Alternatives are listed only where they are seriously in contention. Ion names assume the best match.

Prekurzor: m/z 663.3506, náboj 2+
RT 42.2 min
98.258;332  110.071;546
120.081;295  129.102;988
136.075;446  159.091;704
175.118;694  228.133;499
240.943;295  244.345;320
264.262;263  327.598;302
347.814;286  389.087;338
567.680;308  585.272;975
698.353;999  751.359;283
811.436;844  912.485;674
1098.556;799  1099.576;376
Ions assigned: 175.118 [y(1)], 585.272 [y(5)], 698.353 [y(6)], 811.436 [y(7)], 912.485 [y(8)], 1098.556 [y(9)], 228.133 [b(2)], 110.071 [imm. H], 159.091 [imm. W]
ID: INWTIIGHSER, very strong, 99%
Mods: none
Molecular formula: C59H92N18O17
Mass error: -1.6 ppm
Intensity explained: 58%
Cleavages seen: 6 of 10
Source protein: Triosephosphate isomerase (ASPBRDRAFT_165916, A0A1L9UZR2)
Taxon: Aspergillus brasiliensis

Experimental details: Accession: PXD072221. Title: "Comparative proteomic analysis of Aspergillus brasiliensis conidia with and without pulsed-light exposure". Organism(s): Aspergillus brasiliensis CBS 101740. Protein digestion was performed with trypsin. Which instrument? Q Exactive HF.